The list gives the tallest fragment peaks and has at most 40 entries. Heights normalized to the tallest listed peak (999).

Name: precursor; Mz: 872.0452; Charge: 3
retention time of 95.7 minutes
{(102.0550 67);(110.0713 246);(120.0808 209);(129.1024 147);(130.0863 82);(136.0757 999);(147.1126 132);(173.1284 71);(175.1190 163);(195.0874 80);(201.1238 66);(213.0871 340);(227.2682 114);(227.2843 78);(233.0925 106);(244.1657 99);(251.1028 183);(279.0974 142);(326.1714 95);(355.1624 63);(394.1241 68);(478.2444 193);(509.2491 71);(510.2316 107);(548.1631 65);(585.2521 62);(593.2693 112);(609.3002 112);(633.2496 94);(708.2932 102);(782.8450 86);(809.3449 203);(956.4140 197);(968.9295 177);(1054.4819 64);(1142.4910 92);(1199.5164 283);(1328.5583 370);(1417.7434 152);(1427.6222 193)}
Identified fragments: {"102.06": "immonium E", "110.07": "immonium H", "120.08": "immonium F", "136.08": "immonium Y", "173.13": "internal-IS-CO", "175.12": "y1", "195.09": "internal-GH", "201.12": "internal-IS", "251.10": "a2", "279.10": "b2", "394.12": "b3", "478.24": "y4", "548.16": "b5-NH3", "585.25": "b11-H2O^2+", "593.27": "y5", "708.29": "y6", "782.85": "y13^2+", "809.34": "y7", "956.41": "y8", "968.93": "y17^2+", "1142.49": "y9", "1199.52": "y10", "1328.56": "y11", "1427.62": "y12"}
Candidate peptides:
- YDDNGISIDGHVEGWFTDDTAMR (confidence 99%)
Mods: none; Chemical formula: C112H160N30O41S; Monoisotopic mass: 2613.1078 Da; Mass error: +2.3 ppm; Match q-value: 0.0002; Precursor neutral mass: 2613.114 Da; Cleavage: one end was not made by the enzyme

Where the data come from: Peptides were produced with trypsin as the protease. The fragmentation method was HCD.